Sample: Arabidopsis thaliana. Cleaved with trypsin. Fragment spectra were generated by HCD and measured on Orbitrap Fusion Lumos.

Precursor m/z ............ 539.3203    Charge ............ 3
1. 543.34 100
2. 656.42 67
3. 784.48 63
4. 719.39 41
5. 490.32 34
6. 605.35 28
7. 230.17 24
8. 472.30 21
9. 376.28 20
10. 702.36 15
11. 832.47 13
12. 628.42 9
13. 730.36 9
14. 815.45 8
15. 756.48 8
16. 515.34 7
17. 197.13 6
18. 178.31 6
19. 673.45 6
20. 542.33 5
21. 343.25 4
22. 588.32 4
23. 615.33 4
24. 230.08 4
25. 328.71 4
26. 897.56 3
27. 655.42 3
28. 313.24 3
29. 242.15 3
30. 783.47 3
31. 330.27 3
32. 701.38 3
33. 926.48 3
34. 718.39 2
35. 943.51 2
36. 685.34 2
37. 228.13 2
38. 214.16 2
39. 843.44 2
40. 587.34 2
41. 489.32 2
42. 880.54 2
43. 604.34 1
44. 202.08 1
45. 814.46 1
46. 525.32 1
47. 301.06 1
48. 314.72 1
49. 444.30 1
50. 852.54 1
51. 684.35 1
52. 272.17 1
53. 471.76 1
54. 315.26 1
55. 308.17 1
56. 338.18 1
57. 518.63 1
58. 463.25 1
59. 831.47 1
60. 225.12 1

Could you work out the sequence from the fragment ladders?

Precursor m/z = 539.3203, charge = 3+, neutral mass = 1614.939 Da.

The y-ion series, read from the C-terminus, with a start of 19.018 (water plus a proton):
y1 376.28: +357.26 = K(+229.16)
y2 490.32: +114.04 = N
y3 605.35: +115.03 = D
y4 719.39: +114.04 = N
y5 832.47: +113.08 = L/I
Between the last y ion and the whole peptide (MH+): 783.48 = unidentified residues

From a start of one proton (1.007), the b ions read from the N-terminal end:
b1 343.25: +342.24 = L/I with the terminal +229.16
b2 472.30: +129.05 = E
b3 543.34: +71.04 = A
b4 656.42: +113.08 = L/I
b5 784.48: +128.06 = Q
b6 897.56: +113.08 = L/I

The matched sequence, [TMT6plex]-LEAIQINDNK[TMT6plex], has a theoretical mass of 1614.935 Da. The ladders do not distinguish L from I.

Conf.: almost certain, 99%
Fragment ions: 543.34 [b3], 656.42 [b4], 784.48 [b5], 719.39 [y4], 490.32 [y2], 605.35 [y3], 230.17 [cleaved tag], 472.30 [b2], 376.28 [y1], 702.36 [y4-NH3], 832.47 [y5], 628.42 [a4], 815.45 [y5-NH3], 756.48 [a5], 515.34 [a3], 343.25 [b1], 588.32 [y3-NH3], 230.08 [int ND], 897.56 [b6], 242.15 [int IQ], 701.38 [y4-H2O], 943.51 [y6-NH3], 228.13 [int IN], 214.16 [int IQ-CO], 587.34 [y3-H2O], 880.54 [b6-NH3], 202.08 [int ND-CO], 814.46 [y5-H2O], 525.32 [b3-H2O], 444.30 [a2], 471.76 [y6-H2O 2+], 315.26 [a1]